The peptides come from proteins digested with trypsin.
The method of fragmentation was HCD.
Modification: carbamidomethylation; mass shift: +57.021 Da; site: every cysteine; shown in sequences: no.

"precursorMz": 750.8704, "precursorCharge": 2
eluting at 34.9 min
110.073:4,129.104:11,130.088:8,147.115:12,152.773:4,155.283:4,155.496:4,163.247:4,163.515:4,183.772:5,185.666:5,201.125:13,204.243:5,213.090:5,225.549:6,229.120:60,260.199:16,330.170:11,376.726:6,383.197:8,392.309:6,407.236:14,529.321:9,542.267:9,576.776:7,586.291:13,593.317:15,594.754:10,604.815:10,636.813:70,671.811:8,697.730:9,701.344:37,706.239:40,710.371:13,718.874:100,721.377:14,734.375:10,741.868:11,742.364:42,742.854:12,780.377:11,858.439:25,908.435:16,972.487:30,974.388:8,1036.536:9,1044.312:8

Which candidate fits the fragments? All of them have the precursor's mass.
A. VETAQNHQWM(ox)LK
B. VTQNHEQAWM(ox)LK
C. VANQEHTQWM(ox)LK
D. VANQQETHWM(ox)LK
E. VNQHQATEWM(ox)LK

A; VETAQNHQWM(ox)LK.

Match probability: 0.99
Assignments: 110.073: imm. H; 129.104: y1-H2O; 130.088: y1-NH3; 147.115: y1; 201.125: a2; 229.120: b2; 260.199: y2; 330.170: b3; 383.197: b4-H2O; 407.236: y3; 529.321: y4-CH4SO; 542.267: y8-NH3++; 586.291: y9++; 593.317: y4; 604.815: y10-CH4SO++; 636.813: y10++; 701.344: y11++; 718.874: precursor-CH4SO++; 721.377: y5; 741.868: precursor-H2O++; 742.364: precursor-NH3++; 780.377: b7; 858.439: y6; 908.435: b8; 972.487: y7